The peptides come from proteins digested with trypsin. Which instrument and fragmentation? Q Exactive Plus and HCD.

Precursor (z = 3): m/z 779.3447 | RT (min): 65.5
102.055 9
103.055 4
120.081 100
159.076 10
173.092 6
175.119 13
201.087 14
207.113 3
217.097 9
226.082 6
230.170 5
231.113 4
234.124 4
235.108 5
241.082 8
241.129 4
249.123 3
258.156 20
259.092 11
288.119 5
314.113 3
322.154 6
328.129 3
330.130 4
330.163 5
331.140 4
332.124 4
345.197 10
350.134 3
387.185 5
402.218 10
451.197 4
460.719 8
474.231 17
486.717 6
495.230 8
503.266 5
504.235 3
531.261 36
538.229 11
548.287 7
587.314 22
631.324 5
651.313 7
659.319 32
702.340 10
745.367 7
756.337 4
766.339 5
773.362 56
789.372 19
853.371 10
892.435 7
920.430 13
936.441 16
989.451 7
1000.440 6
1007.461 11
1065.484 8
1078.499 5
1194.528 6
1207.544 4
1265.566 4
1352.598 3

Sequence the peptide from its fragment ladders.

Precursor m/z = 779.3447, charge = 3+, neutral mass = 2335.012 Da.

In the y series, reading runs from the C-terminus and begins at water plus a proton (19.018):
y1 175.119: +156.101 = R
y2 322.154: +147.035 = M(+15.99)
y3 451.197: +129.043 = E
y4 538.229: +87.032 = S
y5 651.313: +113.084 = L/I
y6 766.339: +115.026 = D
y7 853.371: +87.032 = S
y8 1000.440: +147.069 = F
MH+ - last y ion: 1335.58 = a gap that this step does not resolve

b series (read from the N-terminus; start 1.007, a proton):
b1 345.197: +344.190 = D with the terminal +229.16
b2 402.218: +57.021 = G
b3 531.261: +129.043 = E
b4 659.319: +128.058 = Q
b5 773.362: +114.043 = N
b6 920.430: +147.068 = F
b7 1007.461: +87.031 = S
b8 1078.499: +71.038 = A
b9 1207.544: +129.045 = E

The complement of y 1000.440 lies 129.04 from b 1207.544: E

The peptide that matches is [TMT6plex]-DGEQNFSAEEFSDISEM[Oxidation]R, with a calculated mass of 2335.011 Da. Telling L from I takes more than these masses.

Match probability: 99%
Marked peaks: 120.081: F immonium, 773.362: b5, 531.261: b3, 659.319: b4, 587.314: y5-CH4SO, 258.156: y2-CH4SO, 789.372: y7-CH4SO, 474.231: y4-CH4SO, 936.441: y8-CH4SO, 201.087: internal-AE, 175.119: y1, 920.430: b6, 538.229: y4, 259.092: internal-EE, 1007.461: b7, 702.340: y6-CH4SO, 402.218: b2, 853.371: y7, 345.197: b1, 159.076: internal-SA, 217.097: y3-H2O^2+, 102.055: E immonium, 1065.484: y9-CH4SO, 241.082: internal-EE-H2O, 892.435: a6, 651.313: y5, 745.367: a5, 989.451: b7-H2O, 173.092: internal-AE-CO, 322.154: y2, 1194.528: y10-CH4SO, 1000.440: y8, 330.163: internal-ISE, 503.266: a3, 288.119: internal-SAE, 631.324: a4, 1078.499: b8, 766.339: y6, 235.108: internal-FS, 230.170: intact tag, 756.337: b5-NH3, 1207.544: b9, 330.130: internal-AEE, 1265.566: y11-CH4SO, 332.124: internal-FSD-H2O, 451.197: y3, 207.113: internal-FS-CO, 350.134: internal-FSD, 1352.598: y12-CH4SO